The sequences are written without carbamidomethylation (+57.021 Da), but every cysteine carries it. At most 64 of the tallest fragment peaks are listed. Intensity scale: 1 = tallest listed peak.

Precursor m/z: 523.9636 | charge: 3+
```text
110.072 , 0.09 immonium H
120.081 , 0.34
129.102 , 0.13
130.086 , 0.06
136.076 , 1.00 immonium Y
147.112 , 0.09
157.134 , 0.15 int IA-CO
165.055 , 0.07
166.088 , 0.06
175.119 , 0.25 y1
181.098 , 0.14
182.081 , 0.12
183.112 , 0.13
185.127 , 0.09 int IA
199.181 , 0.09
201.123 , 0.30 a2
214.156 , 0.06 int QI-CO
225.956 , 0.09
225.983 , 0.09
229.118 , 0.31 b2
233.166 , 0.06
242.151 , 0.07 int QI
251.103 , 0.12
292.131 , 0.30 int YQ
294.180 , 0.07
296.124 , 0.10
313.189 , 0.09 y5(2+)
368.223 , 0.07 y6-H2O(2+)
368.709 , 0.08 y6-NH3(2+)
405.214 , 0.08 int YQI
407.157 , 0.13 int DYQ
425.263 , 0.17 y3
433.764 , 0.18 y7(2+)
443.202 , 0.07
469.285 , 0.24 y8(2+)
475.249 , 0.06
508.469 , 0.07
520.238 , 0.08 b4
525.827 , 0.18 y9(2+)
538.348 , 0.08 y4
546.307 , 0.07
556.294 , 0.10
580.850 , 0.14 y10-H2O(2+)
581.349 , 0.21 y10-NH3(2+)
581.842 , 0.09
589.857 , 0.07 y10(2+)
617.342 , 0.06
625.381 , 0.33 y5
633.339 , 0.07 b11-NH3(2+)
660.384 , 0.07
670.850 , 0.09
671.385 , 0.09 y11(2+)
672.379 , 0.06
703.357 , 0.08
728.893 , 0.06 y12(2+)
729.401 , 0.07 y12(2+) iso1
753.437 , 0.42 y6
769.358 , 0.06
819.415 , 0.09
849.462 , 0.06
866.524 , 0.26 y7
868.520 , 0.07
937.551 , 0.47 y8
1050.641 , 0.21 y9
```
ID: LDYQIALQSLHLR
Confidence: secure, 99%
Runners-up: none in contention
Modifications: none
Chemical formula: C71H116N20O20
Calculated mass: 1568.8675 Da
Precursor error: +1.0 ppm
Explained intensity: 69%
Cleavages seen: 11 of 12
Stretches of unproven order: H11-L12

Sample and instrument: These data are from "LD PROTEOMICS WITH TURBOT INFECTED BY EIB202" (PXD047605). Sample source (organism): Scophthalmus maximus. Experimental condition: material: liver lipid droplets; time: 48 hours post-injection; treatment: PBS injection (control). Cleaved with trypsin. Acquisition: HCD on Q Exactive HF.